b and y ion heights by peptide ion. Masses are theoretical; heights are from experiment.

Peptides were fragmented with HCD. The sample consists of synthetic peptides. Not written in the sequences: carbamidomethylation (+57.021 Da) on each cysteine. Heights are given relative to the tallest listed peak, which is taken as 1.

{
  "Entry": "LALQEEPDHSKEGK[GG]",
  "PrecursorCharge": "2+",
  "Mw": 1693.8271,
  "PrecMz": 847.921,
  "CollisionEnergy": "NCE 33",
  "peaks": [[185.13, 0.58, "b2"], [261.16, 0.21, "y1"], [298.21, 0.18, "b3"], [318.18, 0.21, "y2"], [426.27, 0.09, "b4"], [575.31, 0.17, "y4"], [662.35, 0.19, "y5"], [684.36, 0.07, "b6"], [699.32, 0.07, "y11++"], [755.86, 0.28, "y12++"], [799.41, 0.42, "y6"], [914.43, 0.10, "y7"], [1011.49, 1.00, "y8"], [1140.53, 0.18, "y9"], [1248.62, 0.07, "b11"], [1269.57, 0.20, "y10"]]
}

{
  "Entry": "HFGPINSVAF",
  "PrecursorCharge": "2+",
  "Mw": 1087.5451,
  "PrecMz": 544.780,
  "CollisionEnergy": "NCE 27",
  "peaks": [[166.09, 1.00, "y1"], [237.12, 0.77, "y2"], [276.65, 0.02, "b5++"], [285.13, 0.04, "b2"], [333.67, 0.09, "b6++"], [336.19, 0.02, "y3"], [342.16, 0.02, "b3"], [377.19, 0.44, "b7++"], [426.72, 0.07, "b8++"], [439.21, 0.02, "b4"], [462.24, 0.04, "b9++"], [552.29, 0.22, "b5"], [666.34, 0.24, "b6"], [753.37, 0.60, "b7"], [852.44, 0.57, "b8"], [923.47, 0.39, "b9"]]
}

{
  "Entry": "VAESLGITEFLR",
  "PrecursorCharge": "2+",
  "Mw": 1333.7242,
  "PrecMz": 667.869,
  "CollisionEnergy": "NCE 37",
  "peaks": [[171.11, 0.42, "b2"], [175.12, 0.17, "y1"], [288.20, 0.03, "y2"], [300.16, 0.08, "b3"], [387.19, 0.05, "b4"], [418.24, 0.06, "y7++"], [435.27, 0.13, "y3"], [564.31, 0.07, "y4"], [665.36, 0.39, "y5"], [778.45, 0.16, "y6"], [835.47, 1.00, "y7"], [948.55, 0.24, "y8"], [1035.58, 0.40, "y9"], [1164.63, 0.24, "y10"], [1235.66, 0.12, "y11"]]
}

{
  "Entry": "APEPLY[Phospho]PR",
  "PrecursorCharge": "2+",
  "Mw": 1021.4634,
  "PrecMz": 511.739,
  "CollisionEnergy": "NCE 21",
  "peaks": [[169.10, 0.23, "b2"], [272.17, 0.22, "y2"], [298.14, 0.50, "b3"], [314.65, 0.02, "y4++"], [363.17, 0.23, "y5++"], [427.69, 0.09, "y6++"], [476.22, 0.72, "y7++"], [508.28, 0.02, "b5"], [515.20, 0.04, "y3"], [628.29, 0.04, "y4"], [725.34, 1.00, "y5"], [751.31, 0.06, "b6"], [854.38, 0.13, "y6"], [951.43, 0.01, "y7"]]
}

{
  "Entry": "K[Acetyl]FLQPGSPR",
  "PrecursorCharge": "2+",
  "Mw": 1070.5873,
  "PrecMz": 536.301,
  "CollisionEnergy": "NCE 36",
  "peaks": [[175.12, 0.03, "y1"], [272.17, 0.08, "y2"], [318.18, 0.43, "b2"], [359.20, 0.01, "y3"], [416.23, 0.05, "y4"], [431.27, 0.22, "b3"], [513.28, 1.00, "y5"], [641.34, 0.24, "y6"], [754.42, 0.58, "y7"], [901.49, 0.20, "y8"]]
}

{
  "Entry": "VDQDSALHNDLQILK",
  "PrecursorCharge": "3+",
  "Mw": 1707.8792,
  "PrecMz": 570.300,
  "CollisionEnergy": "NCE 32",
  "peaks": [[147.11, 0.27, "y1"], [215.10, 0.34, "b2"], [260.20, 0.32, "y2"], [343.16, 0.03, "b3"], [373.28, 0.13, "y3"], [458.19, 0.01, "b4"], [490.78, 0.23, "y8++"], [501.34, 0.07, "y4"], [547.32, 0.12, "y9++"], [582.84, 0.09, "y10++"], [614.42, 0.11, "y5"], [626.36, 0.35, "y11++"], [668.81, 0.01, "b12++"], [683.87, 0.40, "y12++"], [729.45, 0.07, "y6"], [747.90, 0.31, "y13++"], [805.41, 1.00, "y14++"], [843.49, 0.26, "y7"], [866.40, 0.02, "b8"], [980.55, 0.30, "y8"], [1093.64, 0.10, "y9"], [1164.67, 0.04, "y10"], [1208.55, 0.01, "b11"], [1251.71, 0.03, "y11"], [1366.73, 0.03, "y12"]]
}

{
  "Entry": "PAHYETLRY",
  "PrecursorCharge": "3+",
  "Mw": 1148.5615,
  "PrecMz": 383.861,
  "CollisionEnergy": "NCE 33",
  "peaks": [[153.58, 0.10, "b3++"], [169.10, 0.03, "b2"], [182.08, 0.43, "y1"], [299.63, 0.05, "b5++"], [306.16, 0.93, "b3"], [338.18, 0.30, "y2"], [451.27, 0.40, "y3"], [469.22, 0.11, "b4"], [491.24, 0.16, "y7++"], [552.31, 1.00, "y4"], [681.36, 0.72, "y5"], [844.42, 0.56, "y6"]]
}

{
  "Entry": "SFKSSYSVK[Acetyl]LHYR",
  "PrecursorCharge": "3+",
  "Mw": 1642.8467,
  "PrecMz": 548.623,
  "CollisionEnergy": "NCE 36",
  "peaks": [[175.12, 0.42, "y1"], [235.11, 0.07, "b2"], [238.12, 0.23, "y3++"], [338.18, 0.42, "y2"], [379.72, 0.15, "y5++"], [450.23, 0.07, "b4"], [472.77, 0.18, "y7++"], [475.24, 0.86, "y3"], [554.30, 0.08, "y8++"], [588.33, 0.99, "y4"], [597.82, 0.13, "y9++"], [641.33, 0.19, "y10++"], [705.38, 0.14, "y11++"], [758.43, 1.00, "y5"], [857.50, 0.37, "y6"], [944.53, 0.65, "y7"], [1107.59, 0.15, "y8"], [1194.63, 0.15, "y9"], [1281.66, 0.18, "y10"]]
}

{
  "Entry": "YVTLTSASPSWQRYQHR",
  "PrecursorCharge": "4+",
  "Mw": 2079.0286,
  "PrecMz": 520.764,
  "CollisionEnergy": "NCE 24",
  "peaks": [[175.12, 0.01, "y1"], [263.14, 0.10, "b2"], [364.19, 0.03, "b3"], [419.88, 0.37, "y9+++"], [444.23, 0.02, "y6++"], [448.89, 0.11, "y10+++"], [472.57, 0.01, "y11+++"], [477.27, 0.02, "b4"], [501.58, 0.02, "y12+++"], [535.26, 0.03, "y13+++"], [537.27, 0.06, "y7++"], [578.32, 0.02, "b5"], [580.79, 0.11, "y8++"], [606.64, 0.02, "y15+++"], [629.32, 1.00, "y9++"], [665.35, 0.03, "b6"], [672.83, 0.30, "y10++"], [708.35, 0.13, "y11++"], [736.39, 0.04, "b7"], [751.87, 0.15, "y12++"], [802.39, 0.25, "y13++"]]
}

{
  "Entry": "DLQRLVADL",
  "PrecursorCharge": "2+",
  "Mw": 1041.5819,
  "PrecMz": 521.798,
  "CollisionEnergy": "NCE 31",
  "peaks": [[132.10, 0.69, "y1"], [229.12, 0.31, "b2"], [247.13, 0.81, "y2"], [257.14, 0.05, "b4++"], [313.68, 0.11, "b5++"], [318.17, 0.13, "y3"], [357.18, 0.01, "b3"], [363.22, 0.03, "b6++"], [398.74, 0.04, "b7++"], [417.23, 0.02, "y4"], [456.25, 0.01, "b8++"], [513.28, 0.30, "b4"], [626.36, 0.52, "b5"], [686.42, 0.15, "y6"], [725.43, 0.85, "b6"], [796.47, 0.89, "b7"], [814.48, 0.37, "y7"], [911.49, 1.00, "b8"]]
}

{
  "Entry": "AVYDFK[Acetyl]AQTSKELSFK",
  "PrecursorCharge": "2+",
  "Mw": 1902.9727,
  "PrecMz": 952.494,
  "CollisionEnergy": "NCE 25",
  "peaks": [[147.11, 0.30, "y1"], [171.11, 0.23, "b2"], [294.18, 0.43, "y2"], [381.21, 0.58, "y3"], [449.20, 0.30, "b4"], [494.30, 0.23, "y4"], [596.27, 0.29, "b5"], [623.34, 0.20, "y5"], [654.86, 0.18, "y11++"], [728.40, 0.78, "y12++"], [751.43, 0.07, "y6"], [766.38, 0.27, "b6"], [785.91, 0.39, "y13++"], [837.41, 0.19, "b7"], [838.47, 0.38, "y7"], [867.44, 1.00, "y14++"], [879.44, 0.05, "b15++"], [939.51, 0.48, "y8"], [965.47, 0.15, "b8"], [1067.57, 0.44, "y9"], [1138.61, 0.96, "y10"], [1308.72, 0.48, "y11"], [1410.69, 0.18, "b12"], [1455.78, 0.18, "y12"], [1523.77, 0.16, "b13"], [1570.81, 0.08, "y13"], [1610.81, 0.08, "b14"]]
}

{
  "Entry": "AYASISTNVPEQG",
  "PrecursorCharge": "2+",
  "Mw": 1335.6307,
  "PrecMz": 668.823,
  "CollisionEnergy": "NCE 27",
  "peaks": [[204.10, 0.25, "y2"], [235.11, 0.14, "b2"], [306.14, 0.08, "b3"], [333.14, 0.03, "y3"], [393.18, 0.05, "b4"], [430.19, 1.00, "y4"], [506.26, 0.04, "b5"], [529.26, 0.06, "y5"], [808.38, 0.05, "b8"], [831.38, 0.04, "y8"], [907.45, 0.22, "b9"], [1133.55, 0.02, "b11"]]
}